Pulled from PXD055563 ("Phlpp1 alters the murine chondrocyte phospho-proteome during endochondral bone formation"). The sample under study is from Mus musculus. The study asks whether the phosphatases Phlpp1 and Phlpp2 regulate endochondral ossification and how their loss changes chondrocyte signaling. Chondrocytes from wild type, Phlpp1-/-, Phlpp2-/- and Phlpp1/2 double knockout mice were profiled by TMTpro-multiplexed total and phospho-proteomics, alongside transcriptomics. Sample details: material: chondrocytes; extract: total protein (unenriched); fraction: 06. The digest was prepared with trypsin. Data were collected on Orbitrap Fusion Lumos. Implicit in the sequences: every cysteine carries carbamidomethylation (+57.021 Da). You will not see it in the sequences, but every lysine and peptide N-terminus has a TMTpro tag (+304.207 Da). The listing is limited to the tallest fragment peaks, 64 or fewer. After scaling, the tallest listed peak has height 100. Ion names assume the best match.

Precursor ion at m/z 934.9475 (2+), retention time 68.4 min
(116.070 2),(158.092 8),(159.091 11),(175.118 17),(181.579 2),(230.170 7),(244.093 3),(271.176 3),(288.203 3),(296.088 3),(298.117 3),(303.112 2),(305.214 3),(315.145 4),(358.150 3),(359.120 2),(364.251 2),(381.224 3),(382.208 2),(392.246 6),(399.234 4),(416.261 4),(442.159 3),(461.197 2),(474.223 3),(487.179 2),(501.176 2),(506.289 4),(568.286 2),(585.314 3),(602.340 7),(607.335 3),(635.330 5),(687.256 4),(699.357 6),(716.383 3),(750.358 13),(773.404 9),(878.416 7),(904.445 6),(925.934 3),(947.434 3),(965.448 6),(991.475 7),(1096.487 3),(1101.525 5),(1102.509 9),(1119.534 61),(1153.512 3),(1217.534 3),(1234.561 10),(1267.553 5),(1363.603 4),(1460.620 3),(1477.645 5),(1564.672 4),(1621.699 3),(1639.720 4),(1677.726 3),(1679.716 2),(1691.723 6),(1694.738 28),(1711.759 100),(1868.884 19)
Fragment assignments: {"y1 +R": 175.118, "y2 +I": 288.203, "y3 +Q": 416.261, "y4 +W": 602.340, "y5 +N": 716.383, "y6 +G": 773.404, "y7 +M": 904.445, "y8 +S": 991.475, "y9 +Q": 1119.534, "y10 +D": 1234.561, "y11 +E": 1363.603, "y12 +N": 1477.645, "b1 +S": 392.246, "b2 +N": 506.289, "b3 +E": 635.330, "b4 +D": 750.358, "b5 +Q": 878.416, "b6 +S": 965.448, "b7 +M": 1096.487, "b8 +G": 1153.512, "b9 +N": 1267.553, "y1-17": 158.092, "y2-17": 271.176, "y3-17": 399.234, "y4-17": 585.314, "y5-17": 699.357, "y9-18": 1101.525, "y9-17": 1102.509, "y10-17": 1217.534, "y12-17": 1460.620, "b6-18": 947.434, "b11-17": 1564.672, "a1": 364.251, "a3": 607.335, "precursor-18^2+": 925.934, "precursor": 1868.884, "int(NE)": 244.093, "int(MGN)": 303.112, "int(WQ)": 315.145, "int(GNW)": 358.150, "int(NED)": 359.120, "int(NEDQ)": 487.179, "imm W": 159.091, "intact tag": 305.214}
Sequence: SNEDQSMGNWQIR
Certainty: confident
Competing matches: none
Modifications: only the fixed ones; Chemical formula: C71[13C]7H122N22[15N]2O27S; Precursor error: -0.2 ppm; Cleavages seen: 12 of 12; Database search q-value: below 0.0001; Species: Mus musculus